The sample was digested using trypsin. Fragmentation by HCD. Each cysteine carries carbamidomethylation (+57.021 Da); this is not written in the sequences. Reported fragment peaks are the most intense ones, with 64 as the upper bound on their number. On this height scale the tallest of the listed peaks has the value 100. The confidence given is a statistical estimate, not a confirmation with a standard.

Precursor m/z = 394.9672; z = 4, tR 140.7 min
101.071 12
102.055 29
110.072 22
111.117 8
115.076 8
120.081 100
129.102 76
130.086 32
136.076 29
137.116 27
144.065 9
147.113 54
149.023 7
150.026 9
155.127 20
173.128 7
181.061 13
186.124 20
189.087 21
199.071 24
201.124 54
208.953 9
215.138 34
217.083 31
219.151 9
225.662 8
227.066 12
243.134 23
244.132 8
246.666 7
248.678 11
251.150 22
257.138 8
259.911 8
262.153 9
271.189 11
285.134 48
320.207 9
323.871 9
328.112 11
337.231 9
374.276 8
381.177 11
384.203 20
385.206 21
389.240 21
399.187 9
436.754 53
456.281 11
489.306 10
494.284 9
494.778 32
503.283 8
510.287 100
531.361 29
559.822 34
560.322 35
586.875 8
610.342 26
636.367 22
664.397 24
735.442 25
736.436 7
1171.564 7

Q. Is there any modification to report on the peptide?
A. Modifications to report: none.

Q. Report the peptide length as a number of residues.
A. Number of residues: 13.

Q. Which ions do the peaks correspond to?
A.
510.287,y8^2
120.081,F immonium
129.102,y1-18
147.113,y1
436.754,y7^2
560.322,y9^2+i
559.822,y9^2
215.138,a2
130.086,y1-17
102.055,E immonium
610.342,y10^2
735.442,y6
243.134,b2
110.072,H immonium
636.367,y5
384.203,int. VFH
489.306,y4
374.276,y3

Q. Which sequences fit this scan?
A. IEDTVFHVFDKVK (prob. 99%)

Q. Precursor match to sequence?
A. Calculated m/z: 394.9647; error: +6.3 ppm.